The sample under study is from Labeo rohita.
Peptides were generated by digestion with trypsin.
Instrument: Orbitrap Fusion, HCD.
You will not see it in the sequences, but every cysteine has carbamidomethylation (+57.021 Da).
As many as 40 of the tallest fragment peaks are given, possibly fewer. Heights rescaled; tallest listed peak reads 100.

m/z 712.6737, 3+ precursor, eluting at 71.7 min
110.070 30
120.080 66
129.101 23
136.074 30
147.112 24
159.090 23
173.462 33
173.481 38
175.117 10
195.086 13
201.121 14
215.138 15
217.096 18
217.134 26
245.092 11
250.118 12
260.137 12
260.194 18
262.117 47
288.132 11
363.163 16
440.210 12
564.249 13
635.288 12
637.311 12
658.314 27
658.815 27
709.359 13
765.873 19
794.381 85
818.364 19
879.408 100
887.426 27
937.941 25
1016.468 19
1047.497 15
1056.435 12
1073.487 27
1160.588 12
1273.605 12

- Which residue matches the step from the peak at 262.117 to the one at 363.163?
  The gap equals 101.046 and corresponds to threonine (T), which has a residue mass of 101.048.

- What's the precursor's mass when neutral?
  2134.999 Da, i.e. (m/z − 1.00728) × 3.

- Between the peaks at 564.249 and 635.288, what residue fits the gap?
  Measured gap 71.039 versus residue mass 71.037: a match to alanine (A).

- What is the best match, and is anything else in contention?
  FNTWGGSLSLGHPFAATGCR, confident, 99%

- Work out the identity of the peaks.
  110.070 = imm. H, 120.080 = imm. F, 159.090 = imm. W, 175.117 = y1, 195.086 = int. GH, 201.121 = int. SL, 245.092 = b2-NH3, 260.137 = int. TW-CO, 262.117 = b2, 288.132 = int. TW, 363.163 = b3, 440.210 = y8++, 564.249 = y5, 635.288 = y6, 637.311 = y12++, 765.873 = y15++, 794.381 = y16++, 879.408 = y8, 887.426 = y17++, 937.941 = y18++, 1016.468 = y9, 1073.487 = y10, 1273.605 = y12

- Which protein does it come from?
  Trifunctional enzyme subunit beta, mitochondrial (ROHU_016346, A0A498NK83), residues 393 to 412 (not unique: other genes encoding it, 1).

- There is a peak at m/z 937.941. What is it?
  The ion y18++ accounts for m/z 937.941: the last 18 residues (TWGGSLSLGHPFAATGCR), charge 2+.

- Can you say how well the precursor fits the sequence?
  The expected m/z is 712.6742, making the error -0.7 ppm.